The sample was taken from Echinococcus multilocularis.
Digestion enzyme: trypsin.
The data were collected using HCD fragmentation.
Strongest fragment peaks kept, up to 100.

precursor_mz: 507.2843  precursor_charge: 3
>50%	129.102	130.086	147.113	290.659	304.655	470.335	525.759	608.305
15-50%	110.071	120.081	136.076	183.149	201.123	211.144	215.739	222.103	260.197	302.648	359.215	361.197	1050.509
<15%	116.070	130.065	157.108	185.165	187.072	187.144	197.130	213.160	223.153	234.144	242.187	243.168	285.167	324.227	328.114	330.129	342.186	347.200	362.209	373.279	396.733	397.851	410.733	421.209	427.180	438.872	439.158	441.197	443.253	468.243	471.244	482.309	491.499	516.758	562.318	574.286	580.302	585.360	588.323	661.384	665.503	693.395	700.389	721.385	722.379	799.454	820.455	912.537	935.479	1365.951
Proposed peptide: RQWHLVDDPLLK (prob. 99%)
Molecular formula: C70H110N20O18
Calculated mass: 1518.8307 Da
Matched intensity: 68%
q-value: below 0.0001
Fragment annotation: 608.305: b(4); 525.759: b(8)^2; 129.102: y(1)-H2O; 470.335: y(4); 147.113: y(1); 130.086: y(1)-NH3; 304.655: b(4)^2; 260.197: y(2); 211.144: int PL; 183.149: int PL-CO; 110.071: immonium H; 1050.509: b(8); 361.197: b(5)^2; 285.167: b(2); 471.244: b(3); 185.165: int LV-CO; 721.385: b(5); 324.227: int PLL; 328.114: int DDP; 574.286: b(9)^2; 443.253: a(3); 693.395: a(5); 441.197: int DDPL; 799.454: y(7); 330.129: int VDD; 516.758: b(8)-H2O^2; 700.389: y(6); 468.243: b(7)^2; 912.537: y(8); 427.180: int VDDP; 242.187: y(2)-H2O; 373.279: y(3); 410.733: b(6)^2; 213.160: int LV; 935.479: b(7); 342.186: y(6)-NH3^2; 187.144: y(3)^2; 585.360: y(5); 820.455: b(6); 243.168: y(2)-NH3